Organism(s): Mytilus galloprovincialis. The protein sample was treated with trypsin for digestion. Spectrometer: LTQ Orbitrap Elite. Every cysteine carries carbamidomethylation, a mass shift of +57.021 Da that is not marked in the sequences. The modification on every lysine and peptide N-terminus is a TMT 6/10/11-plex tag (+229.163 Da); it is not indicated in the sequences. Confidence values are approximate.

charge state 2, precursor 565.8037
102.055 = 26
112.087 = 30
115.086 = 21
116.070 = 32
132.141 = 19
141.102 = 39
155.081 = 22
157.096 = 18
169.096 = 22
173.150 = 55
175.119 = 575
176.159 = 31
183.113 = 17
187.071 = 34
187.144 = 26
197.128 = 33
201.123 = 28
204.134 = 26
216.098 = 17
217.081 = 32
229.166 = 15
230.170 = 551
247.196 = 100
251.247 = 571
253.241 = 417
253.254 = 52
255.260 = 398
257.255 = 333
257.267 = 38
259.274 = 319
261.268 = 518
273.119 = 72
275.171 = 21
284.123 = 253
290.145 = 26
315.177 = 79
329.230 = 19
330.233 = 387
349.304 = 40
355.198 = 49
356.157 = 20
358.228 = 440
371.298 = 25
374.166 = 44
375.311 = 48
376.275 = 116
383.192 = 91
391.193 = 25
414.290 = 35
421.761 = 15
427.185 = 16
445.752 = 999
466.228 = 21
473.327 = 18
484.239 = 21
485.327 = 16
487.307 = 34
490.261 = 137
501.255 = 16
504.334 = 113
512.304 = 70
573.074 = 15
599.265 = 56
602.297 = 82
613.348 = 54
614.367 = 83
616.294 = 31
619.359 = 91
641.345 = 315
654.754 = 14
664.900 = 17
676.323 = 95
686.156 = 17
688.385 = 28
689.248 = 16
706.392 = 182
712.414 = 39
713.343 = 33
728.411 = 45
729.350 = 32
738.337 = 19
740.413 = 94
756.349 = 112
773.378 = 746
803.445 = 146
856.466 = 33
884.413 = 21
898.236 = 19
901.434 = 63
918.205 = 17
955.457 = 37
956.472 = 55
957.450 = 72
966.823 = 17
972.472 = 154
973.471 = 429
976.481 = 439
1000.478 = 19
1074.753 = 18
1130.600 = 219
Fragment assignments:
mz,ion
175.119,y1 +R
290.145,y2 +D
391.193,y3 +T
490.261,y4 +V
676.323,y6 +GE
773.378,y7 +P
358.228,b1 +Q
512.304,b3 +PG
641.345,b4 +E
740.413,b5 +V
273.119,y2-NH3
374.166,y3-NH3
756.349,y7-NH3
330.233,a1
613.348,a4
712.414,a5
1130.600,parent
284.123,PGE internal
383.192,PGEV internal
484.239,PGEVT internal
599.265,PGEVTD internal
102.055,imm(E)
112.087,imm(R-NH3)
230.170,cleaved tag
Rank 1: QPGEVTDR (prob. 0.99)
Elemental formula: C44[13C]4H80N13[15N]O17
Precursor mass error: -0.2 ppm
Matched intensity: 38%
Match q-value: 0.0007
Measured neutral mass: 1129.593 Da